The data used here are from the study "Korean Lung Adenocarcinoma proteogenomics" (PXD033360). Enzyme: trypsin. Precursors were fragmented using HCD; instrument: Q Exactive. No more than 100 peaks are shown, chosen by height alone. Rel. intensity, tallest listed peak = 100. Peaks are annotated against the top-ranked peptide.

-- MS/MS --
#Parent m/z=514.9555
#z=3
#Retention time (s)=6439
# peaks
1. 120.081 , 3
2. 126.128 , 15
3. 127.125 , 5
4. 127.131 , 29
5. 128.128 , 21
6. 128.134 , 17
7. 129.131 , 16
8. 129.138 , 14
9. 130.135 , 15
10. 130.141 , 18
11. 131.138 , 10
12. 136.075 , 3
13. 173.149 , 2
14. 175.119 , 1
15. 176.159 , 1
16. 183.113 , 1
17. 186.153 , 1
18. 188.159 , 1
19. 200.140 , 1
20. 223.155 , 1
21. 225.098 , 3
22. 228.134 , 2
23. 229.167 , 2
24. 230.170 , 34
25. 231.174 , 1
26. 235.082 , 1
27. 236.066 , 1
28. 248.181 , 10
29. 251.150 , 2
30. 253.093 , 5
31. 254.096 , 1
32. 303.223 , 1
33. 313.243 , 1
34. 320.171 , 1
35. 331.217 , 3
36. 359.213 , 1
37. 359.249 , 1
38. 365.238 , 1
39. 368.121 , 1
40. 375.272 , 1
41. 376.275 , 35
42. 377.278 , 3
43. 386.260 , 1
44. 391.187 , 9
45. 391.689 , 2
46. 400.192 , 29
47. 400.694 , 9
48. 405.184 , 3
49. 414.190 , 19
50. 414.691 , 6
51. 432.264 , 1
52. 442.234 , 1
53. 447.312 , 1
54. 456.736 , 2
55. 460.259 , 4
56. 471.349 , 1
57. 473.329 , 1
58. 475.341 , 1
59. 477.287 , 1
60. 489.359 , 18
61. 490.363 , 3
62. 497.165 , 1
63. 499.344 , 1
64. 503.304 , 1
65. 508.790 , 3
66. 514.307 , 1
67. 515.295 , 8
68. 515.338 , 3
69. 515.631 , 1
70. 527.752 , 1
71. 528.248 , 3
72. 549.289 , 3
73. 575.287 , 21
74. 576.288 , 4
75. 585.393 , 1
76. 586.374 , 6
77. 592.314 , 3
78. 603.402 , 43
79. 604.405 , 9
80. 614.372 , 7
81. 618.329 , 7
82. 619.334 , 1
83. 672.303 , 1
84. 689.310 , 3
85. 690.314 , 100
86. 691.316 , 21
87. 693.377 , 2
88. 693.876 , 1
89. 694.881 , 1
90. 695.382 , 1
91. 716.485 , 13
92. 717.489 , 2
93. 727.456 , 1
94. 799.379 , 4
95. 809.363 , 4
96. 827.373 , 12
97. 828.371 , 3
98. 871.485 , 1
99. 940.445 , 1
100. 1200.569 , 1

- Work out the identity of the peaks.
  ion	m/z
reporter	126.128
reporter	127.125
reporter	127.131
reporter	128.128
reporter	128.134
reporter	129.131
reporter	129.138
reporter	130.135
reporter	130.141
reporter	131.138
internal IN-CO	200.140
internal HI-CO	223.155
internal DH-CO	225.098
internal IN	228.134
cleaved tag	230.170
cleaved tag+i	231.174
internal HI	251.150
internal DH	253.093
internal DH+i	254.096
a1	303.223
b1	331.217
y1-NH3	359.249
internal N(+0.98)DH	368.121
y1	376.275
y1+i	377.278
b5-H2O^2	405.184
b5^2	414.190
b5^2+i	414.691
a2	432.264
b2	460.259
y2-H2O	471.349
y2	489.359
y2+i	490.363
internal EN(+0.98)DH	497.165
b7^2	527.752
b3	575.287
b3+i	576.288
y3-H2O	585.393
y3-NH3	586.374
y3	603.402
y3+i	604.405
b4-H2O	672.303
b4	690.314
b4+i	691.316
y4	716.485
y4+i	717.489
a5	799.379
b5-H2O	809.363
b5	827.373
b5+i	828.371

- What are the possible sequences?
  #1 (+229.16)-TEN(+0.98)DHINLK(+229.16) (prob. 99%)

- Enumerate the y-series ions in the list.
  y1, y2, y3 and y4.